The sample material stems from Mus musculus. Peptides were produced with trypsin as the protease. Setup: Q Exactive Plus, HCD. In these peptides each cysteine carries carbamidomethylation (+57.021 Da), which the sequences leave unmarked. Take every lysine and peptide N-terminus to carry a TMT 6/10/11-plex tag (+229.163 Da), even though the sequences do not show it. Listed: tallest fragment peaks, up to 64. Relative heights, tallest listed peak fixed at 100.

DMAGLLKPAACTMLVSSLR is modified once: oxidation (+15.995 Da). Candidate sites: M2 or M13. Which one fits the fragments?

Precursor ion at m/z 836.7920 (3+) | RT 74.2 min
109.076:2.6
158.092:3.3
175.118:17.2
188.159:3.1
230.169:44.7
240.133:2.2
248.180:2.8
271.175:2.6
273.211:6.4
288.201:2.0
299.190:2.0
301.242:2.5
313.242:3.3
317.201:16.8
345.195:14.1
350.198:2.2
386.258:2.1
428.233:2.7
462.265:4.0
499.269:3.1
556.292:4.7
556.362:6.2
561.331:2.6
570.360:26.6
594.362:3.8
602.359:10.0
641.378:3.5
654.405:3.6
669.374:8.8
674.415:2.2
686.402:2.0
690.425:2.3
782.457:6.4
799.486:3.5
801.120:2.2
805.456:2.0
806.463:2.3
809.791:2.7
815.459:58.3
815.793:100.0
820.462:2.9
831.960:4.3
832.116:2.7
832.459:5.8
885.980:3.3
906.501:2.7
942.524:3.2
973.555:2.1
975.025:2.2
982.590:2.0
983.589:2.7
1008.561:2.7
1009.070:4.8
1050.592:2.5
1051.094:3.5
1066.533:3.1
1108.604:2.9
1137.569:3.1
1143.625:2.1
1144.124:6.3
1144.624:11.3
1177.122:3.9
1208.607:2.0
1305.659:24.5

Compatible with b7++ at 602.359, y17++ at 1009.070 and y12 at 1305.659: M2. Not compatible: M13. So it is M2: DM[Oxidation]AGLLKPAACTMLVSSLR.

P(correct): 99%
Annotated peaks: 175.118 = y1; 288.201 = y2; 462.265 = y4; 561.331 = y5; 674.415 = y6; 805.456 = y7; 906.501 = y8; 1066.533 = y9; 1137.569 = y10; 1208.607 = y11; 1305.659 = y12; 831.960 = y13++; 973.555 = y16++; 1009.070 = y17++; 345.195 = b1; 602.359 = b7++; 686.402 = b9++; 158.092 = y1-NH3; 271.175 = y2-NH3; 428.233 = b2-CH4SO; 499.269 = b3-CH4SO; 556.292 = b4-CH4SO; 669.374 = b5-CH4SO; 782.457 = b6-CH4SO; 317.201 = a1; 815.459 = precursor-CH4SO+++; 240.133 = int(PAA); 230.169 = cleaved tag; 815.793 = precursor-CH4SO+++ 13C; 832.459 = y13++ 13C